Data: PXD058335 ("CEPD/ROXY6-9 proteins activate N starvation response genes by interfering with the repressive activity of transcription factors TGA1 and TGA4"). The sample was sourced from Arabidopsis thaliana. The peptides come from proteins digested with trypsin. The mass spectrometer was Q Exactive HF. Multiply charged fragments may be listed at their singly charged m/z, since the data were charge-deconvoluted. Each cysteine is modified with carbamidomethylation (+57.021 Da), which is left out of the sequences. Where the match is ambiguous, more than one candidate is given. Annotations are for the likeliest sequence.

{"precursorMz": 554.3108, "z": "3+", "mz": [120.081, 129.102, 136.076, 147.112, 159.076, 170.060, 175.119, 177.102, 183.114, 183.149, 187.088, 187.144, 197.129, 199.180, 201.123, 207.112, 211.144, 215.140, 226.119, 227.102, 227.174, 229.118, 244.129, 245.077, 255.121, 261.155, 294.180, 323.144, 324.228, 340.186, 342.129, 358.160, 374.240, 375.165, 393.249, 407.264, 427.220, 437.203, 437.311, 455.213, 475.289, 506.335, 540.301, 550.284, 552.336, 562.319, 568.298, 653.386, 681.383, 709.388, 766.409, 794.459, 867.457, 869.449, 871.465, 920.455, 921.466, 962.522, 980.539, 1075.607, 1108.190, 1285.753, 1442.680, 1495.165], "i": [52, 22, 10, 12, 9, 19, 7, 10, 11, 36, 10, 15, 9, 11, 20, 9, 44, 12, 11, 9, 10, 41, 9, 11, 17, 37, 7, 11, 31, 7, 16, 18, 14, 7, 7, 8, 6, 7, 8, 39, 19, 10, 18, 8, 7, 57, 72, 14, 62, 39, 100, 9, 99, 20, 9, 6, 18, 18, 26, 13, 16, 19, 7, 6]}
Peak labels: 120.08 (F immonium), 129.10 (y1-H2O), 147.11 (y1), 159.08 (int TG), 183.15 (int PI-CO), 187.14 (int LT-CO), 197.13 (int LT-H2O), 199.18 (int II-CO), 201.12 (a2), 211.14 (int PI), 215.14 (int LT), 227.10 (int Q(+0.98)P), 227.17 (int II), 229.12 (b2), 244.13 (y2-NH3), 245.08 (int DQ(+0.98)), 261.16 (y2), 324.23 (int PII), 340.19 (int Q(+0.98)PI), 342.13 (int DQ(+0.98)P), 358.16 (b3), 374.24 (y3), 427.22 (a4), 437.20 (b4-H2O), 437.31 (int PIIL), 455.21 (b4), 475.29 (y4), 540.30 (a5), 550.28 (b5-H2O), 562.32 (y5), 568.30 (b5), 653.39 (a6), 681.38 (b6), 709.39 (y6), 766.41 (y7), 794.46 (b7), 867.46 (y8), 962.52 (y9-H2O), 980.54 (y9), 1075.61 (y10-H2O), 1285.75 (y12-H2O)
Putative IDs:
1. LDQ(+0.98)PIILTGFSTLNK (99%)
Mods: deamidation on Q3
Molecular formula: C76H125N17O24
Monoisotopic mass: 1659.9083 Da
Precursor error: +1.3 ppm
Measured neutral mass: 1659.911 Da
Order taken from the database: L1-D2